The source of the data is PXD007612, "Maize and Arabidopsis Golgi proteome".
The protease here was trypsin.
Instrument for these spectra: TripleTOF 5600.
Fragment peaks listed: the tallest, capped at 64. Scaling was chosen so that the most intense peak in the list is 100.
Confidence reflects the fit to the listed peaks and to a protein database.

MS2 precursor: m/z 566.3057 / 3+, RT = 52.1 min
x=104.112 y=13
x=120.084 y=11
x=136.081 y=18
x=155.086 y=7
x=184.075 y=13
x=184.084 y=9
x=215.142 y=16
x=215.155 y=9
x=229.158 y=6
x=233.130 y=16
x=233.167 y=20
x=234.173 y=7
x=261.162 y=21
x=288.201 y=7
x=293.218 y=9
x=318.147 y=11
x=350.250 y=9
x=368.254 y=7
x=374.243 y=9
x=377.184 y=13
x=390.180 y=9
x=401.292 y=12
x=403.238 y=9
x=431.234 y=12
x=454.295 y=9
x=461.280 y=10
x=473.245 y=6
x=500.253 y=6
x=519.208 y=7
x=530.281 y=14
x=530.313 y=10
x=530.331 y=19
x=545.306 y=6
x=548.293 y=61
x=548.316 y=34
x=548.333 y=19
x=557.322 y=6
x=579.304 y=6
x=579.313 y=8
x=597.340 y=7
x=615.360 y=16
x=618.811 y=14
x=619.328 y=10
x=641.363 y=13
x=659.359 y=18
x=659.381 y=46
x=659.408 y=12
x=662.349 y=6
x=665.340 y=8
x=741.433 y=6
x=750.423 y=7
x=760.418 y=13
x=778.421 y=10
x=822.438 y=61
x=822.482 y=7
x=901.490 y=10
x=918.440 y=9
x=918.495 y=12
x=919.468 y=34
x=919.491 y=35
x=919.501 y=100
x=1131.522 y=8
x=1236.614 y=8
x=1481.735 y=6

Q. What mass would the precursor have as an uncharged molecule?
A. It is 1695.895 Da, since (m/z − 1.00728) × 3 gives that value.

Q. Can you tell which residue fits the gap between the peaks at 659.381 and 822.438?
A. For a gap of 163.057, the match is tyrosine (Y), with residue mass 163.063.

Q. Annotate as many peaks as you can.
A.
288.201 y2
401.292 y3
530.331 y4
659.381 y5
822.438 y6
919.491 y7
1236.614 y10
618.811 y10++
662.349 y11++
261.162 b2
374.243 b3
461.280 b4
615.360 b6
778.421 b7
641.363 y5-H2O
901.490 y7-H2O
597.340 b6-H2O
760.418 b7-H2O
233.167 a2
750.423 a7
318.147 PGY internal
519.208 PYEE internal
120.084 imm(F)
234.173 a2 isotope

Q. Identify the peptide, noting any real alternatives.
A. LFLSPGYPYEEILR, probability 0.99

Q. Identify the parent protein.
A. Endoglucanase 25 (KOR, Q38890, Arabidopsis thaliana), residues 391 to 404; the same sequence is also encoded elsewhere (other genes: 9).